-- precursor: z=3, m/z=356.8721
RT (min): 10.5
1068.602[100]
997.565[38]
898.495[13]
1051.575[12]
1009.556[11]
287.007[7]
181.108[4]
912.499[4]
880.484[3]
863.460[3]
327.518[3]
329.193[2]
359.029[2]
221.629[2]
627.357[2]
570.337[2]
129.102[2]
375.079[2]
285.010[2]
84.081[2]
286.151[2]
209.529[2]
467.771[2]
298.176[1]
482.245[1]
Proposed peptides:
- RERGPQRVA [90%]
Monoisotopic mass: 1067.5948 Da
Precursor error: -0.3 ppm
Intensity explained: 53%
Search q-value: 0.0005
Protein: Tumor necrosis factor ligand superfamily member 10 (TNFSF10, P50591)
Taxon: Homo sapiens
Precursor neutral mass: 1067.594 Da
Order not fixed by the main ion series: P5-R7, V8-A9
Fragment assignments:
1068.602[100] [parent]
997.565[38] [?]
898.495[13] [?]
1051.575[12] [?]
1009.556[11] [?]
287.007[7] [?]
181.108[4] [?]
912.499[4] [y8]
880.484[3] [b7]
863.460[3] [b7-NH3]
327.518[3] [?]
329.193[2] [?]
359.029[2] [?]
221.629[2] [b3 2+]
627.357[2] [y6]
570.337[2] [y5]
129.102[2] [?]
375.079[2] [?]
285.010[2] [?]
84.081[2] [?]
286.151[2] [b2]
209.529[2] [?]
467.771[2] [?]
298.176[1] [?]
482.245[1] [b4-NH3]

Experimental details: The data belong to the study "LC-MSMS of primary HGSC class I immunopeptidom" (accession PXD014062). The sample analysed here came from Homo sapiens. Tumor homogenized in CHAPS lysis buffer; MHC class I peptides immunoprecipitated with W6/32 antibody beads, dried; nano-LC C18 56-min gradient on Q Exactive HF, data-dependent top-20 MS/MS. Sample details: material: ovarian tumor tissue; clinical group: high-grade serous ovarian carcinoma; extract: MHC class I immunoprecipitated peptides (W6/32). No protease was used to prepare these peptides. The data come from Q Exactive HF.